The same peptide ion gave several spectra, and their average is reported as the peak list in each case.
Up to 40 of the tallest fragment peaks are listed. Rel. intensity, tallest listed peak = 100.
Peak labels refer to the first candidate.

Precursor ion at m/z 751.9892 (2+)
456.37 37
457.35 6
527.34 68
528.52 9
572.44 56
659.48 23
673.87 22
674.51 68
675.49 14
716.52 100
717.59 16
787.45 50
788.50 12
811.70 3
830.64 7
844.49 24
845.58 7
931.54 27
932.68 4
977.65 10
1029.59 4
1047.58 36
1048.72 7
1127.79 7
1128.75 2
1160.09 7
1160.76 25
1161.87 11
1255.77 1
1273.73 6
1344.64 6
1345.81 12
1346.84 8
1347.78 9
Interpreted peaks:
572.44 y(3)+ +PVK[TMT6plex]
659.48 y(4)+ +S
716.52 y(5)+ +G
1047.58 y(8)+ +AFI
1160.76 y(9)+ +I
456.37 b(2)+ +[TMT6plex]-II
527.34 b(3)+ +A
674.51 b(4)+ +F
787.45 b(5)+ +I
844.49 b(6)+ +G
931.54 b(7)+ +S
1127.79 b(9)+ +PV
811.70 y(6)-H2O+
1029.59 y(8)-H2O+
528.52 b(3)+ iso1
675.49 b(4)+ iso1
717.59 y(5)+ iso1
788.50 b(5)+ iso1
845.58 b(6)+ iso1
932.68 b(7)+ iso1
1048.72 y(8)+ iso1
1128.75 b(9)+ iso1
1161.87 y(9)+ iso1
ID: [TMT6plex]-IIAFIGSPVK[TMT6plex] (99%)
Calculated monoisotopic mass: 1501.9638 Da; Backbone bonds with an ion: 8 of 9; Stretches of unproven order: P8-V9

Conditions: The sample was prepared from Zea mays. Ions fragmented via CID. Fragment masses are of low resolution, good to about 0.5 m/z.